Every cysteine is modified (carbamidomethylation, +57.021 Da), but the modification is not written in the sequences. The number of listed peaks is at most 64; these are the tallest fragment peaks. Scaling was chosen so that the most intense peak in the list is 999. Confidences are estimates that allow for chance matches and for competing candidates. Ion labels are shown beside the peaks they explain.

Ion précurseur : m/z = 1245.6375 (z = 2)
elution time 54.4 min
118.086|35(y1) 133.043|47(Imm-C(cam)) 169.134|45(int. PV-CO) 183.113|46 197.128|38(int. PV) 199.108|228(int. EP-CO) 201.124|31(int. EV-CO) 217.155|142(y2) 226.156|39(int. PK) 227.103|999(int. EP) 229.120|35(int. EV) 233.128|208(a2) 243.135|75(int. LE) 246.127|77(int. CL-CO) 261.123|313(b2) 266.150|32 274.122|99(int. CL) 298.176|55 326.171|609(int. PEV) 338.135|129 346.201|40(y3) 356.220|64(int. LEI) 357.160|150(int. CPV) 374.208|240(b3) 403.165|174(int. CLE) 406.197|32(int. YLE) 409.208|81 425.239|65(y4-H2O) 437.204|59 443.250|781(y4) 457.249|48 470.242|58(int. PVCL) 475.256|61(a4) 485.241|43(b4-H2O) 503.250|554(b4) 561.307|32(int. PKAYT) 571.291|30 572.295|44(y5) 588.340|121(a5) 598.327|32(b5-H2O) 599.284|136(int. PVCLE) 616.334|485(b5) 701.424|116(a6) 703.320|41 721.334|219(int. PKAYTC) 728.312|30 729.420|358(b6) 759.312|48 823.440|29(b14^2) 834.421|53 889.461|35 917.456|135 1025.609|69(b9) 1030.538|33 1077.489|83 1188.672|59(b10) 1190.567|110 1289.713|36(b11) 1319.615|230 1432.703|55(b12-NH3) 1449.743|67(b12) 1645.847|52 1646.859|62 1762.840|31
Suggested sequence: PYLEILPKAYTCPVCLEPEVV
Probability correct: 99%
Molecular formula: C115H180N24O33S2
Calculated mass: 2489.2586 Da
Bonds covered: 15 of 20
Order taken from the database: P1-Y2, P7-A9, P13-V14, C15-L16

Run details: Experimental condition: run type: standard. Fragmentation was done with HCD. The peptides are synthetic standards.